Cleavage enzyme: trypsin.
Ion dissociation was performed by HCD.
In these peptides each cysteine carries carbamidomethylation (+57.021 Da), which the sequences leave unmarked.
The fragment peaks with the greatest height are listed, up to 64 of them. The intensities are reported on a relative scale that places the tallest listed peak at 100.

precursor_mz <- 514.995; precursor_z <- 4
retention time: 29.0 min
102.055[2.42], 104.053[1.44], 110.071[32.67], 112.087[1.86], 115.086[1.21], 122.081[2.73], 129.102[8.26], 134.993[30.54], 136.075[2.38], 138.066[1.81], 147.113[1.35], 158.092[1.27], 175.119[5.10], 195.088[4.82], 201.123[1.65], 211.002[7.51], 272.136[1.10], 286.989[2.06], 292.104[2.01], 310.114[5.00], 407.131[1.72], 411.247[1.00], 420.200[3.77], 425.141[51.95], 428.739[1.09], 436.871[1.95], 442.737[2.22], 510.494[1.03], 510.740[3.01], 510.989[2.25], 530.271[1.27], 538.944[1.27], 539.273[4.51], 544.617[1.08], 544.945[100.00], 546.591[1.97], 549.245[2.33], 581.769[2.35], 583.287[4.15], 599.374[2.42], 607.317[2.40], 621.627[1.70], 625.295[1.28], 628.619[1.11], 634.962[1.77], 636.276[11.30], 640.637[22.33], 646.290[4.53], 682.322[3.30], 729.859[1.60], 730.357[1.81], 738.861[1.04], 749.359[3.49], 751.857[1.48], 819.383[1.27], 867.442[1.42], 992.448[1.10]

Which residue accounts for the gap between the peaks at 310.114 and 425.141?
The separation is 115.027, consistent with aspartate (D) at residue mass 115.027.

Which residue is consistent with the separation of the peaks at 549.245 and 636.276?
The interval measures 87.031 and matches serine (S), residue mass 87.032.

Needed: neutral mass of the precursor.
Computed: 2055.951 Da. Method: (m/z − 1.00728) × 4.

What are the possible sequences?
HGDDLRNTRNEISEMNR [99%]

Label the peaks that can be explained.
- y1, 175.119
- y3, 420.200
- y4, 549.245
- y5, 636.276
- y6, 749.359
- y8, 992.448
- y10^2, 625.295
- y11^2, 682.322
- y13^3, 544.945
- y14^3, 583.287
- y15^3, 621.627
- y16^3, 640.637
- b2, 195.088
- b3, 310.114
- b4, 425.141
- b11^3, 436.871
- b14^2, 819.383
- b14^3, 546.591
- y1-NH3, 158.092
- y2-NH3, 272.136
- y12-NH3^2, 751.857
- b3-H2O, 292.104
- b4-H2O, 407.131
- b10-NH3^2, 581.769
- b11-NH3^2, 646.290
- parent-H2O^4, 510.494
- parent-NH3^4, 510.740
- IS internal, 201.123
- E immonium, 102.055
- M immonium, 104.053
- H immonium, 110.071
- R-NH3 immonium, 112.087
- parent-NH3^4 isotope, 510.989

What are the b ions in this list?
b2, b3, b4, b11 and b14.